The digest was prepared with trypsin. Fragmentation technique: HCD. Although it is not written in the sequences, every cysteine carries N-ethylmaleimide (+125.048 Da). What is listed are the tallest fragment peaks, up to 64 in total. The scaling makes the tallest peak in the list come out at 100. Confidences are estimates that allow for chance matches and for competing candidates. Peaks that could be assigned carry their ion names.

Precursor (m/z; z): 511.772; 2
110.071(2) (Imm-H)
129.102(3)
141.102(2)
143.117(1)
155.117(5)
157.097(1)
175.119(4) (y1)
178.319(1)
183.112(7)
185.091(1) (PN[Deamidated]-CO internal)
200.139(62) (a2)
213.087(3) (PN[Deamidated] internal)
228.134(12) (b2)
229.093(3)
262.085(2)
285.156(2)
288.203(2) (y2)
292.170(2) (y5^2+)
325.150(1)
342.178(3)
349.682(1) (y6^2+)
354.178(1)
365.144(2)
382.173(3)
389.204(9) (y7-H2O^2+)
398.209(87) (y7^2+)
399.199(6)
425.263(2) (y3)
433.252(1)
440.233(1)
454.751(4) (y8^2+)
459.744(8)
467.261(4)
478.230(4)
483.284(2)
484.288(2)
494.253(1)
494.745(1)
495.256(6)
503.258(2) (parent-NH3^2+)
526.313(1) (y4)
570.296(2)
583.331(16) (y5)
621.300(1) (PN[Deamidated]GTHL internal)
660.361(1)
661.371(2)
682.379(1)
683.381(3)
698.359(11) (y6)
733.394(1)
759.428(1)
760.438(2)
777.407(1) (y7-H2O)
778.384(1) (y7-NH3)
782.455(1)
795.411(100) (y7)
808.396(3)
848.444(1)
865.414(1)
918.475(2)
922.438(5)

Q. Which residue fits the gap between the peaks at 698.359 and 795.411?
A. Gap 97.052: proline (P), residue mass 97.053.

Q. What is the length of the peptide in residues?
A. Residue count: 9.

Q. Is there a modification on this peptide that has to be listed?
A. Reportable modification: yes; deamidation on N4.

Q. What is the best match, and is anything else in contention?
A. NLPN[Deamidated]GTHLR 99%

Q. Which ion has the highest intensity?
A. The signal at m/z 795.411 corresponds to y7, namely the last 7 residues (PNGTHLR), charge 1+.